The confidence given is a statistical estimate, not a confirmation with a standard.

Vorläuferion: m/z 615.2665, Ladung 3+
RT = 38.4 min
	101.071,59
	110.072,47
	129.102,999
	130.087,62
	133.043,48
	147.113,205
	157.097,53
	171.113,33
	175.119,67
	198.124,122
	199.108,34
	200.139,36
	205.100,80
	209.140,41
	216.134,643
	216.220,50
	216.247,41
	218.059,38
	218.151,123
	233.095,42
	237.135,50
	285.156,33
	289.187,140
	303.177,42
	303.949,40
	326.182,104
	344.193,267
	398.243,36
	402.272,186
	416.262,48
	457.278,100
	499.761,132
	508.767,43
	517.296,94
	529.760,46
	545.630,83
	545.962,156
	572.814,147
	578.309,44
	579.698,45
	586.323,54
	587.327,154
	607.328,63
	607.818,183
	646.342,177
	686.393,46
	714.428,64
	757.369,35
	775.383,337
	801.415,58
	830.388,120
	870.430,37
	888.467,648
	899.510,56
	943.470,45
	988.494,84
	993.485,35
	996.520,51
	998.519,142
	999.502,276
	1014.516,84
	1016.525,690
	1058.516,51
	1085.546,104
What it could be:
- C[Carbamidomethyl]GQSEHSPC[Carbamidomethyl]DVGNLQR [strong]
Mods: carbamidomethylation on C1 and carbamidomethylation on C9 | Formula: C71H114N26O28S2 | Theoretical neutral mass: 1842.7737 Da | Share of listed intensity explained: 9% | Backbone bonds with an ion: 8 of 15 | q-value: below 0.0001 | Neutral mass: 1842.778 Da
Fragment annotation: y1 175.119, y2 303.177, y3 416.262, y5 587.327, y6 686.393, y7 801.415, y9 1058.516, y9 2+ 529.760, b2 218.059, b10 2+ 579.698, a1 133.043, immonium Q 101.071, immonium H 110.072

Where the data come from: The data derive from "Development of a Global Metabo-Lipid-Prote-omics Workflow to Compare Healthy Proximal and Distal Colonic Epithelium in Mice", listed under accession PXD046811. Sample: Mus musculus. MTBE/MeOH/NH4Cl extraction; protein pellet lysed in urea, reduced, alkylated, trypsin digested, C18 desalted; nanoLC Q Exactive HF-X, DDA, positive mode. Conditions of this sample: genotype: wild type; health: healthy. Digested with trypsin. Note that the data were acquired on Q Exactive HF-X with HCD fragmentation.